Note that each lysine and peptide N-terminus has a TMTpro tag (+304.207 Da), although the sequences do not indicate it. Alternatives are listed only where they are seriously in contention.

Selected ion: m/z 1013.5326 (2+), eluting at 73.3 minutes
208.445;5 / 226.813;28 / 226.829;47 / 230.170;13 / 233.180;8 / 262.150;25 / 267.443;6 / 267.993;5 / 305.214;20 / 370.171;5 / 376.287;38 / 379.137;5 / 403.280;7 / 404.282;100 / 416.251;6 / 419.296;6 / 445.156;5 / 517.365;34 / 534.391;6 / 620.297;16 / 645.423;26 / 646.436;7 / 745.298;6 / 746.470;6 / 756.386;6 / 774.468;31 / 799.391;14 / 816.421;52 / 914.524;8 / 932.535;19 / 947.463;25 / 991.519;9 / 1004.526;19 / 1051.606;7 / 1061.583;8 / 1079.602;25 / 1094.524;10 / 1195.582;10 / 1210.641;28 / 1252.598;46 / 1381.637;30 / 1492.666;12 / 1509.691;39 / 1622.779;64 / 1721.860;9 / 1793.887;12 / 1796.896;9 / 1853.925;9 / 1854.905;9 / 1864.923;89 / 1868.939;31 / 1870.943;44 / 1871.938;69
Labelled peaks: [(262.150, "y_2"), (305.214, "intact tag"), (376.287, "a_1"), (404.282, "b_1"), (517.365, "b_2"), (620.297, "y_6"), (645.423, "b_3"), (746.470, "a_4"), (774.468, "b_4"), (799.391, "y_8-NH3"), (816.421, "y_8"), (914.524, "b_6-H2O"), (932.535, "b_6"), (947.463, "y_9"), (1004.526, "p-H2O++"), (1051.606, "a_7"), (1061.583, "b_7-H2O"), (1079.602, "b_7"), (1094.524, "y_10"), (1195.582, "y_11"), (1210.641, "b_8"), (1252.598, "y_12"), (1381.637, "y_13"), (1492.666, "y_14-NH3"), (1509.691, "y_14"), (1622.779, "y_15")]
ID: VLQEGTFMPVGATESR
Confidence: very strong
Modifications: only the fixed ones | Molecular formula: C82[13C]7H145N21[15N]2O28S | Mass error: -0.9 ppm | Intensity explained: 61% | Bonds covered: 10 of 15 | Taxon: Bdellovibrio bacteriovorus | Residues whose order the peaks leave open: P9-V10, G11-E14, S15-R16

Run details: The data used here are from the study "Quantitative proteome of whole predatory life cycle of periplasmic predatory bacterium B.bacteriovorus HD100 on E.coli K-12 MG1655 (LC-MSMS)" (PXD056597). The sample material stems from Bdellovibrio bacteriovorus HD100. Experimental condition: strain: HD100 and K-12 MG1655; material: cell pellet; genotype: wild type; medium: Ca/HEPES buffer. The peptides come from proteins digested with trypsin. Acquisition was done on Orbitrap Fusion Lumos.